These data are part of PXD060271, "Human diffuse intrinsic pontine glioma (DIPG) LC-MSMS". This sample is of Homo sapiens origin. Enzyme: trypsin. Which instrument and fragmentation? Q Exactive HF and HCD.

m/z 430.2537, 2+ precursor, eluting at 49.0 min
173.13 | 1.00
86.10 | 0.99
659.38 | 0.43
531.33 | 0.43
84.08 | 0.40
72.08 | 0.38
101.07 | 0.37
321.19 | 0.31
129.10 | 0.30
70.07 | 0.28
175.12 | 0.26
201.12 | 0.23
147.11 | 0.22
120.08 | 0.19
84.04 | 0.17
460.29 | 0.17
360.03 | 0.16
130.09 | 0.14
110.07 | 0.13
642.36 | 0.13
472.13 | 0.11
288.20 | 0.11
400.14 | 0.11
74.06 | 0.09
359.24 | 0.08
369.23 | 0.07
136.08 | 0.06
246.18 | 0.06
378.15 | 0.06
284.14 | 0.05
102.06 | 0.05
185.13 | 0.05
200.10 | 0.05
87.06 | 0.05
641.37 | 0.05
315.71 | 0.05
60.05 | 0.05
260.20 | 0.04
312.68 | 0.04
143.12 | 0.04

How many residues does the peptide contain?
8 residues.

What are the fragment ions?
mz,ion
175.12,y(1)
288.20,y(2)
359.24,y(3)
460.29,y(4)
531.33,y(5)
659.38,y(6)
201.12,b(2)
641.37,y(6)-H2O
642.36,y(6)-NH3
321.19,y(6)-H2O(2+)
60.05,a(1)
173.13,a(2)
185.13,int AL
200.10,int QA
74.06,T immonium
84.04,Q-NH3 immonium
86.10,L/I immonium
101.07,Q immonium

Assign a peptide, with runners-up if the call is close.
1. SLQATALR | high

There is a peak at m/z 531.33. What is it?
mz=531.33; ion=y(5); description=the last 5 residues (ATALR), charge 1+

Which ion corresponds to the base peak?
m/z 173.13, ion a(2), the first 2 residues (SL), charge 1+, minus CO.

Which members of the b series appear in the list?
b2.

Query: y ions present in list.
y1, y2, y3, y4, y5 and y6.